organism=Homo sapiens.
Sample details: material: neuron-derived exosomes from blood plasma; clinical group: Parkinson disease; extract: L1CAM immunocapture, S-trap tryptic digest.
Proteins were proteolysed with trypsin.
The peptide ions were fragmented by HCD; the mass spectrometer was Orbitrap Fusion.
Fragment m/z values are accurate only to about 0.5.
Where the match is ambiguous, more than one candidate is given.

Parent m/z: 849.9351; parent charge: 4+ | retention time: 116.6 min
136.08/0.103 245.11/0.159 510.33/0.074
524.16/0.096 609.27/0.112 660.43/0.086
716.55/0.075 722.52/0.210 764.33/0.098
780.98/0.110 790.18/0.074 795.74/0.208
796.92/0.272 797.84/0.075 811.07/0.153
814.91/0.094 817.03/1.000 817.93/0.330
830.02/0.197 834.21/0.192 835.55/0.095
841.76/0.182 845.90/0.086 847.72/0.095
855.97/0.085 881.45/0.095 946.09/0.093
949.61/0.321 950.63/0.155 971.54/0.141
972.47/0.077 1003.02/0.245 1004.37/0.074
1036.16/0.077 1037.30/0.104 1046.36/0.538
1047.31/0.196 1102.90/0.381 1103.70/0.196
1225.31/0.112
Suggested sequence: VPNQGIIINPM(+15.99)LSDETNIC(+57.02)N(+0.98)GKPVDGLTTLR
P(correct): 65%
Next best: VPNQGIIINP(+15.99)MLSDETNIC(+57.02)N(+0.98)GKPVDGLTTLR (prob. 10%); another sequence or form (prob. 25%)
Same sequence; the site is what is uncertain.
Precursor neutral mass: 3395.711 Da
Peak assignments, taking the likeliest candidate: y6 = 660.43, y9 = 971.54, y13²⁺ = 716.55, y15²⁺ = 830.02, y20²⁺ = 1102.90, y22³⁺ = 817.03, b6 = 609.27, b7 = 722.52, b8 = 835.55, b9 = 949.61, y19²⁺ or b10 = 1046.36, b9 iso1 = 950.63, y9 iso1 = 972.47